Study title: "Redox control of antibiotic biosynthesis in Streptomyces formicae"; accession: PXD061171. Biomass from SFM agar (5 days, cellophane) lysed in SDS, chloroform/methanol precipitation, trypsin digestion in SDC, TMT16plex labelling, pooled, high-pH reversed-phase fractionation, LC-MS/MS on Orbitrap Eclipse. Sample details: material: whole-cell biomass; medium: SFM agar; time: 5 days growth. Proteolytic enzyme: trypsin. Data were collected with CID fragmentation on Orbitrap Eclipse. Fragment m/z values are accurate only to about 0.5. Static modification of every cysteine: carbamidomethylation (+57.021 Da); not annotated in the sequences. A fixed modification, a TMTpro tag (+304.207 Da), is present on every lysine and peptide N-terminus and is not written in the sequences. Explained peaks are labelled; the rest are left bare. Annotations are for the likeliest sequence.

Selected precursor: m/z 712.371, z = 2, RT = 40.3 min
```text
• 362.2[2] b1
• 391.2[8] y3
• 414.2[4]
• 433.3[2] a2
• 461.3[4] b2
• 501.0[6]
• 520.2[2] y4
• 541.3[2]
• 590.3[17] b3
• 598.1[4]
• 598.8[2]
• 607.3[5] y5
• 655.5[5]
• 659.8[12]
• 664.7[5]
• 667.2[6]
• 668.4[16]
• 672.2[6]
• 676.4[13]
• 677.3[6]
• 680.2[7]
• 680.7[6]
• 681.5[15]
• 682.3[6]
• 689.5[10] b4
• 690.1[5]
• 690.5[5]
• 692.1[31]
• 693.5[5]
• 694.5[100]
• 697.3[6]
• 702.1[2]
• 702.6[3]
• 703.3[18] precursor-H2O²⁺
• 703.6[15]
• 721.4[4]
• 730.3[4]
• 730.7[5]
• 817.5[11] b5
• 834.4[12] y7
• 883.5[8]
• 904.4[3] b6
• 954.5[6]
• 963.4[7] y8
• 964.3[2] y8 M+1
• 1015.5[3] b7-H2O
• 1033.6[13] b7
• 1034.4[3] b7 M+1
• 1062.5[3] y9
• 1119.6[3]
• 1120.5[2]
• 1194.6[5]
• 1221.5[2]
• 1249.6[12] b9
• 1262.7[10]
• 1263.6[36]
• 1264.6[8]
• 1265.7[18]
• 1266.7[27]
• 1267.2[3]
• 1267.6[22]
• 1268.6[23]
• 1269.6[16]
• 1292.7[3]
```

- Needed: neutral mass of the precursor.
  First m/z − 1.00728, then × 2: 1422.727 Da.

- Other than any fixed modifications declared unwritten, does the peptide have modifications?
  No reportable modification.

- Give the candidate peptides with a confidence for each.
  GVEVQSESER - firm, 99%